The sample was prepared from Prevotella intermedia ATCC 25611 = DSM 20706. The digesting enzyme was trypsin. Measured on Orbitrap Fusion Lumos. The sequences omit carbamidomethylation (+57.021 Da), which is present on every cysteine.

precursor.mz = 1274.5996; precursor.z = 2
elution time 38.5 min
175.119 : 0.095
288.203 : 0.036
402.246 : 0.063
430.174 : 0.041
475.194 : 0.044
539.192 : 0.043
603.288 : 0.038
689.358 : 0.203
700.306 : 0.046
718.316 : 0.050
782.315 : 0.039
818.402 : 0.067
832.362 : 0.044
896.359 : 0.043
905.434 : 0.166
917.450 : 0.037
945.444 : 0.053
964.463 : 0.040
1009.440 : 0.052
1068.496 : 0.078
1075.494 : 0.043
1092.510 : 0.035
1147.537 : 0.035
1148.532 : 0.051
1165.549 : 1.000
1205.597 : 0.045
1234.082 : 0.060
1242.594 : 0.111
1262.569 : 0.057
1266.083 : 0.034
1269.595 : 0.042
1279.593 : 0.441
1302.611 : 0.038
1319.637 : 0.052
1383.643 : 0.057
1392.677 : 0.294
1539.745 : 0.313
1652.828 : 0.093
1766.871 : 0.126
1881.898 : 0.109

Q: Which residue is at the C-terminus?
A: Arginine, symbol R.

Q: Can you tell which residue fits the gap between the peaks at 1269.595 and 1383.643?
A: The step is 114.048; asparagine (N) has residue mass 114.043 and matches it.

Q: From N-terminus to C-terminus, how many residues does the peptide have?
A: Length: 22 residues.

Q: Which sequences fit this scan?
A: YGGNM[+15.9949]KDNLFLNPYSEGTENIR [fairly confident]

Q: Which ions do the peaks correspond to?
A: y1 +R 175.12, y2 +I 288.20, y3 +N 402.25, y6 +GTE 689.36, y7 +E 818.40, y8 +S 905.43, y9 +Y 1068.50, y10 +P 1165.55, y11 +N 1279.59, y12 +L 1392.68, y13 +F 1539.75, y14 +L 1652.83, y15 +N 1766.87, y16 +D 1881.90, b5 539.19, b7 +KD 782.32, b8 +N 896.36, b9 +L 1009.44, b11 +FL 1269.60, b12 +N 1383.64, y10-H2O 1147.54, y10-NH3 1148.53, y11-NH3 1262.57, b5-CH4SO 475.19, b6-CH4SO 603.29, b7-CH4SO 718.32, b8-CH4SO 832.36, b9-CH4SO 945.44, b10-CH4SO 1092.51, b11-CH4SO 1205.60, b12-CH4SO 1319.64, precursor-CH4SO 2+ 1242.59, precursor-NH3 2+ 1266.08

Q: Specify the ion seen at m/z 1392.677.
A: The peak at m/z 1392.677 is assigned to y12, which represents the last 12 residues (LNPYSEGTENIR), charge 1+.